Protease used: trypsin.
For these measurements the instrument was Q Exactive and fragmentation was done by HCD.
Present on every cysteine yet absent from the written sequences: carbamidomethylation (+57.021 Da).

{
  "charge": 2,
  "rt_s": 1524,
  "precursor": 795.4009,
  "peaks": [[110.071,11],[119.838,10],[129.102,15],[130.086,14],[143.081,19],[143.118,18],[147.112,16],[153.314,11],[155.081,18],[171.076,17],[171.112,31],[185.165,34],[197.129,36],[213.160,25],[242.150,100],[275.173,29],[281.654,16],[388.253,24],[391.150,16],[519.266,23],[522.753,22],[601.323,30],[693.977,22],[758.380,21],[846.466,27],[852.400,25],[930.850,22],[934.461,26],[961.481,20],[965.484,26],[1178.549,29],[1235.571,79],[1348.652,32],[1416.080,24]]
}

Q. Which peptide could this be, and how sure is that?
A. AAVIGGCDGTSNVLAGK (confidence 99%)

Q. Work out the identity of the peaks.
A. 129.102 (y1-H2O), 130.086 (y1-NH3), 143.081 (b2), 143.118 (internal AV-CO), 147.112 (y1), 171.112 (internal AV), 185.165 (internal VI-CO), 213.160 (internal VI), 242.150 (b3), 275.173 (y3), 388.253 (y4), 846.466 (y9), 961.481 (y10), 1178.549 (y12), 1235.571 (y13), 1348.652 (y14)

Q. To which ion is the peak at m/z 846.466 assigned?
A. The identity of the m/z 846.466 peak is y9: the last 9 residues (GTSNVLAGK), charge 1+.